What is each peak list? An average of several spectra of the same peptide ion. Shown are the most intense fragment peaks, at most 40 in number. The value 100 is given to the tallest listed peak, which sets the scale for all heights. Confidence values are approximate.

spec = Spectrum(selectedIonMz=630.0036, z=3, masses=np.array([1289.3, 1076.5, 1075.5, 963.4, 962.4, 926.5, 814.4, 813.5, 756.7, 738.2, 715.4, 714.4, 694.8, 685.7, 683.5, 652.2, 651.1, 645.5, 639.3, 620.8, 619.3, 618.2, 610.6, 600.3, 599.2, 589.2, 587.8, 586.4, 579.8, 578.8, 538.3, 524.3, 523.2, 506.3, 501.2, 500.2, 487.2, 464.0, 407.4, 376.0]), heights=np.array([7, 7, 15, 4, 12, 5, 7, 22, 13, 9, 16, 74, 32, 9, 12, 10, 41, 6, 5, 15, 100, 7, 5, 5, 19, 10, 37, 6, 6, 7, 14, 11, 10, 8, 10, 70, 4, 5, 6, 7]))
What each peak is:
y5: 500.2
y6: 599.2
y7: 714.4
y8: 813.5
y8(2+): 407.4
y9: 926.5
y9(2+): 464.0
y12(2+): 619.3
y13(2+): 683.5
y14(2+): 756.7
b4: 376.0
b5: 523.2
b6: 651.1
b9: 962.4
b10: 1075.5
b10(2+): 538.3
b11(2+): 587.8
b12(2+): 645.5
b13(2+): 694.8
b11-18(2+): 578.8
b13-18(2+): 685.7
y5 iso1: 501.2
y6 iso1: 600.3
b6 iso1: 652.2
y7 iso1: 715.4
y8 iso1: 814.4
b9 iso1: 963.4
b10 iso1: 1076.5
Best match: GGNFFQPTILVDVPANAK (very likely)
PTMs: none | Elemental formula: C87H134N22O25 | Theoretical neutral mass: 1886.9890 Da | From protein: Succinate-semialdehyde dehydrogenase [NADP(+)] GabD (gabD, P25526) | Position in protein: 364-381 | Order taken from the database: G1-F4, P7-I9, P14-K18

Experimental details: The sample under study is from Escherichia coli. Precursor fragmentation: CID. MS2 resolution: low (0.5 m/z tolerance).